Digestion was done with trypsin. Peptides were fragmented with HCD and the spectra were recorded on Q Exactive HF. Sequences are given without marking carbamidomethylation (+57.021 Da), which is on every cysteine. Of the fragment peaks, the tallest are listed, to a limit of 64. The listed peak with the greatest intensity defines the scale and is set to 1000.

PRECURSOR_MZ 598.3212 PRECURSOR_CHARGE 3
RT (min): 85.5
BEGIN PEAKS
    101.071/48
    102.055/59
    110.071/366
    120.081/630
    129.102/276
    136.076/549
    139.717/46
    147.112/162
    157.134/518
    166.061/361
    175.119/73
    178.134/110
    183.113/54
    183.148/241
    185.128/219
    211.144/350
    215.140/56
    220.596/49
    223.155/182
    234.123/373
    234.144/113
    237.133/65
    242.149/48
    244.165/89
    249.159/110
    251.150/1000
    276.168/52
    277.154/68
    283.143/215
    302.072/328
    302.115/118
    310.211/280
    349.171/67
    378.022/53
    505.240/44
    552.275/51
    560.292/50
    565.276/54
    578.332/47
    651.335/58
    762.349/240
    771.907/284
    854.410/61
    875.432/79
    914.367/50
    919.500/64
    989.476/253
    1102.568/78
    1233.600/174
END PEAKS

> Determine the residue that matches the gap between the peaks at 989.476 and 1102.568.
They sit 113.092 apart, and that matches leucine or isoleucine (L/I) (residue mass 113.084).

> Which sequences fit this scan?
LHPLVMLNISDHFTR [very strong]

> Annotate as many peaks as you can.
y1 = 175.119, y2 = 276.168, y4 = 560.292, y6 = 762.349, y7 = 875.432, y8 = 989.476, y9 = 1102.568, y10 = 1233.600, y13^2+ = 771.907, b2 = 251.150, a2 = 223.155, int PLV = 310.211, immonium H = 110.071, immonium F = 120.081